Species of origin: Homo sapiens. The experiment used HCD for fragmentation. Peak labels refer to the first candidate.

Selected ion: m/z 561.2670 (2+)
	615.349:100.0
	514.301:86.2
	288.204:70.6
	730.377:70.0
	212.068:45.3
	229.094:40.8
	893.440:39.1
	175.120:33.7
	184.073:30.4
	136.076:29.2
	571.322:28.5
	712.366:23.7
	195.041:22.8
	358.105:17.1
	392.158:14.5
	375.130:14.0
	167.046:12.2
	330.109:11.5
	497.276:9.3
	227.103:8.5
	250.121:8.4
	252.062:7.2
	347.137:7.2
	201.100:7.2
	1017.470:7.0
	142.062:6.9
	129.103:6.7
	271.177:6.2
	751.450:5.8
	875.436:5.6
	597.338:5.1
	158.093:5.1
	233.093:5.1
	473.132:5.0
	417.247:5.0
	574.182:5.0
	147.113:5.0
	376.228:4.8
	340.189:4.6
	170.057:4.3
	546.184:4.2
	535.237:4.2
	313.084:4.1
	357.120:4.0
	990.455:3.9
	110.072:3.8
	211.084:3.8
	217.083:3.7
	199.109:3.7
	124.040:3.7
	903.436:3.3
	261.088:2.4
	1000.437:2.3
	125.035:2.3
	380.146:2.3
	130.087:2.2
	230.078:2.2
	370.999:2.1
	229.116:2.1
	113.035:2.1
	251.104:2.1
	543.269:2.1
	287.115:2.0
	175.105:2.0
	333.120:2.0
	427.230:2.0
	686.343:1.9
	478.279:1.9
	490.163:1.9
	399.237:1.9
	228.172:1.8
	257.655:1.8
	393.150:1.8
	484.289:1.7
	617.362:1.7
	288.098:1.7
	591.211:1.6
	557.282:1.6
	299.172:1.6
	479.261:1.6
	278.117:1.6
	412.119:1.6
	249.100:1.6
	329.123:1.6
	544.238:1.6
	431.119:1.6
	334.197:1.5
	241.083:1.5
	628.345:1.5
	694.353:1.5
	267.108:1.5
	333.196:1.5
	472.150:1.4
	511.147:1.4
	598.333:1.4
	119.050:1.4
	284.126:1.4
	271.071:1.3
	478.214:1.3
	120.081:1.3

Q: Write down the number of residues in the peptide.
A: Residue count: 9.

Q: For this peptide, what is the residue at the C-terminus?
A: Arginine, R.

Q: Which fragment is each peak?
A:
m/z 615.349: y5
m/z 514.301: y4
m/z 288.204: y2
m/z 730.377: y6
m/z 212.068: b2-NH3
m/z 229.094: b2
m/z 893.440: y7
m/z 175.120: y1
m/z 136.076: imm. Y
m/z 712.366: y6-H2O
m/z 392.158: b3
m/z 375.130: b3-NH3
m/z 497.276: y4-NH3
m/z 227.103: internal-PE
m/z 250.121: internal-NY-CO
m/z 201.100: a2
m/z 271.177: y2-NH3
m/z 875.436: y7-H2O
m/z 597.338: y5-H2O
m/z 158.093: y1-NH3
m/z 417.247: y3
m/z 340.189: internal-PEL
m/z 990.455: y8-NH3
m/z 211.084: b2-H2O
m/z 217.083: internal-DT
m/z 199.109: internal-TP
m/z 380.146: internal-YDT
m/z 490.163: b4-NH3
m/z 399.237: y3-H2O
m/z 257.655: y4^2
m/z 591.211: b5-NH3
m/z 299.172: y5-H2O^2
m/z 278.117: internal-NY

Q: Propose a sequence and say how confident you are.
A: {"NNYDTPELR": 0.99}

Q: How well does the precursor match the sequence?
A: Theoretical m/z 561.2647; mass error +4.0 ppm.

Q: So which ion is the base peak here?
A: The peak at m/z 615.349 belongs to y5, i.e. the last 5 residues (TPELR), charge 1+.

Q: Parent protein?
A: Neuropilin-1 (NRP1, O14786), residues 544 to 552.

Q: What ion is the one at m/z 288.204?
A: Ion y2 is the peak at m/z 288.204: the last 2 residues (LR), charge 1+.